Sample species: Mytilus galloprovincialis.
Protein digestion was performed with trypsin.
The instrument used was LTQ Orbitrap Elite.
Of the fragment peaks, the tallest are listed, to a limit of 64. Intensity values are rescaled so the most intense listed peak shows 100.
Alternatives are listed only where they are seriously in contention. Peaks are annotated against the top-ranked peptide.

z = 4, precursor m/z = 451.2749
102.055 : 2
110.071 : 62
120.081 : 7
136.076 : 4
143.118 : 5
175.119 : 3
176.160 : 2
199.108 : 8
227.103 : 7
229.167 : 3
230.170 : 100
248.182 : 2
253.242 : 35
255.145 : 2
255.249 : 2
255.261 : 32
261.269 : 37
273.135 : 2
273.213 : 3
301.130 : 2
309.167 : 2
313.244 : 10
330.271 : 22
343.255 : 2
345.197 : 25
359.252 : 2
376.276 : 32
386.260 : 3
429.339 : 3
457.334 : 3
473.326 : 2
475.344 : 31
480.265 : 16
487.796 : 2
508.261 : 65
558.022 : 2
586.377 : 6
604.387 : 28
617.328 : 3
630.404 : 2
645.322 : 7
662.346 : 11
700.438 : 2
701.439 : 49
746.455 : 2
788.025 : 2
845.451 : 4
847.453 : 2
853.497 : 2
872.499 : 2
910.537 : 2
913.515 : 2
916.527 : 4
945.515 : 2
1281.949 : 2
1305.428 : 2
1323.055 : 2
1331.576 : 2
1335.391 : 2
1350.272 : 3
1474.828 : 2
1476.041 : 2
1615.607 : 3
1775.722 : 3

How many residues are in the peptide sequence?
It has 9 residues.

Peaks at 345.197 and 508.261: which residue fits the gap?
Measured gap 163.064 versus residue mass 163.063: a match to tyrosine (Y).

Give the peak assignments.
376.276: y1, 475.344: y2, 604.387: y3, 701.439: y4, 345.197: b1, 508.261: b2, 645.322: b3, 359.252: y1-NH3, 457.334: y2-H2O, 586.377: y3-H2O, 480.265: a2, 617.328: a3, 199.108: internal PE-CO, 227.103: internal PE, 273.135: internal YH-CO, 301.130: internal YH, 102.055: immonium E, 110.071: immonium H, 136.076: immonium Y, 230.170: intact tag

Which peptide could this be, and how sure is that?
- [+229.1629]-DYHK[+229.1629]VPEVK[+229.1629], 99%

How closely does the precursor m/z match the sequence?
Since the calculated m/z is 451.2749, the error works out to -0.1 ppm.

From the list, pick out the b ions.
b1, b2 and b3.

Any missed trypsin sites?
The missed-cleavage count is 1, with no cut after K4.